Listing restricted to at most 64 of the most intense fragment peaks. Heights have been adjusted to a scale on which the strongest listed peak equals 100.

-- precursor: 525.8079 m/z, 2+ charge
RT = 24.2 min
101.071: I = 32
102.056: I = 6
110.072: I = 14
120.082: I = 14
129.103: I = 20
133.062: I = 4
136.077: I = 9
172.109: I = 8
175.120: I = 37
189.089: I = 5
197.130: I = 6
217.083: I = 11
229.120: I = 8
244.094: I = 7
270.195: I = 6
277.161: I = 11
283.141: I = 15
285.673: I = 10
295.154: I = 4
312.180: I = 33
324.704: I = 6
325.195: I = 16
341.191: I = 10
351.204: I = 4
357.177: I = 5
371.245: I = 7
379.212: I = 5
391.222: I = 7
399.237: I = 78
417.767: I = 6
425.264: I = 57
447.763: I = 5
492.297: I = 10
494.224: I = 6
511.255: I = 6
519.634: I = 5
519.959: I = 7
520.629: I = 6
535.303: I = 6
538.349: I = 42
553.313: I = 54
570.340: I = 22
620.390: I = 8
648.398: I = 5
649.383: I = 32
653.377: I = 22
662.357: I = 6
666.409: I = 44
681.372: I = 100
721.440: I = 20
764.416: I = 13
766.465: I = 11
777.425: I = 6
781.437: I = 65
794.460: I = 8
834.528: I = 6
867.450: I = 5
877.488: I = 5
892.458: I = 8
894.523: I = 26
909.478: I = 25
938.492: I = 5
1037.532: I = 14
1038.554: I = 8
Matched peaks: 175.120 [y1 +R]; 379.212 [y3 +FG]; 492.297 [y4 +L]; 620.390 [y5 +K]; 721.440 [y6 +T]; 834.528 [y7 +I]; 417.767 [y7++]; 217.083 [b2 +SE]; 189.089 [a2]; 102.056 [Imm-E]; 120.082 [Imm-F]
Best match: SEITKLFGR
Estimated confidence: highly likely
PTMs: none
Error: +13.6 ppm
Explained intensity: 12%
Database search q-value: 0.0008
Protein match: SsrA-binding protein (smpB, A0A8S0Y1M9)
Residues: 88-96
Protein's organism: Acididesulfobacillus acetoxydans
Neutral mass: 1049.601 Da
Order taken from the database: S1-E2, F7-G8
Apparently also in the isolation window: RIEPGQLDQLLHR (3+, m/z 525.63): 270.195 [b2]; 312.180 [y2]; 399.237 [b3]; 425.264 [y3]; 538.349 [y4]; 553.313 [b5]; 666.409 [y5]; 681.372 [b6]; 781.437 [y6]; 794.460 [b7]; 894.523 [y7]

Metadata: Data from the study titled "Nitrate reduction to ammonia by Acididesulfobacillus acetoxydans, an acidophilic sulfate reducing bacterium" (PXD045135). Species sampled: Acididesulfobacillus acetoxydans. Recorded for this sample: strain: DSM 29876; material: cells; medium: anoxic basal medium with glycerol and yeast extract; time: mid-exponential phase; treatment: sulfate as electron acceptor (20 mM sulfate). Digestion protease: trypsin. The spectra come from Orbitrap Exploris 480, and fragmentation was by HCD.